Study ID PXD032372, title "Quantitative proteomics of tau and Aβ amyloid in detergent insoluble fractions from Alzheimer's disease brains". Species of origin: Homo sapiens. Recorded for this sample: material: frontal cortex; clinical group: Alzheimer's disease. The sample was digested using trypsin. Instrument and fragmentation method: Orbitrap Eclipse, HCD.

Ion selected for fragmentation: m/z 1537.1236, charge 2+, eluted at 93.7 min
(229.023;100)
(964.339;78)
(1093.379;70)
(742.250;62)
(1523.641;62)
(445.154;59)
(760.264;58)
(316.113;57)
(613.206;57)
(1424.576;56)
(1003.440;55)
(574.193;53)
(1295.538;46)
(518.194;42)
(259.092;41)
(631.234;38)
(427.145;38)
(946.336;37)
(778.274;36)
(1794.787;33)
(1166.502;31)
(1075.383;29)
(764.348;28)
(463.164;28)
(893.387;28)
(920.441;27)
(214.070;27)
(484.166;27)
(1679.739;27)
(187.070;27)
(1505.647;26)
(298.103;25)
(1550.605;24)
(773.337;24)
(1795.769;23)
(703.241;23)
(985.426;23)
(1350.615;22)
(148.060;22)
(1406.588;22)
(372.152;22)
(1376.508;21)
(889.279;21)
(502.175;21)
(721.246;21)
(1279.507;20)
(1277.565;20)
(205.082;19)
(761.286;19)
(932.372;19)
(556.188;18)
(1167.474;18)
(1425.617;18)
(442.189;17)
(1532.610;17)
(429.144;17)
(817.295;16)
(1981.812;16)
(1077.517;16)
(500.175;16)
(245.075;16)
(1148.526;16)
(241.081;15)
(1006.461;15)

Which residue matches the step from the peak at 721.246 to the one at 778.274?
The difference is 57.028, which corresponds to glycine (G), residue mass 57.021.

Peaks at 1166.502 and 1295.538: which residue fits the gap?
The observed gap, 129.036, agrees with the residue mass of glutamate (E), 129.043.

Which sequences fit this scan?
EDMAALEKDYEEVGVDSVEGEGEEEGEE
Reliability: confident, 98%

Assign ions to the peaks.
148.060: y1 | 463.164: y4 | 721.246: y6 | 778.274: y7 | 964.339: y9 | 1093.379: y10 | 1550.605: y15 | 245.075: b2 | 518.194: b5 | 1003.440: b9 | 1166.502: b10 | 1295.538: b11 | 1424.576: b12 | 1523.641: b13 | 1679.739: b15 | 1794.787: b16 | 259.092: y2-H2O | 316.113: y3-H2O | 445.154: y4-H2O | 574.193: y5-H2O | 703.241: y6-H2O | 760.264: y7-H2O | 946.336: y9-H2O | 1075.383: y10-H2O | 1376.508: y13-H2O | 1532.610: y15-H2O | 429.144: b4-H2O | 500.175: b5-H2O | 985.426: b9-H2O | 1406.588: b12-H2O | 1505.647: b13-H2O | 187.070: internal-EG

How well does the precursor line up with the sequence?
Theoretical m/z 1537.1273; mass error -2.4 ppm.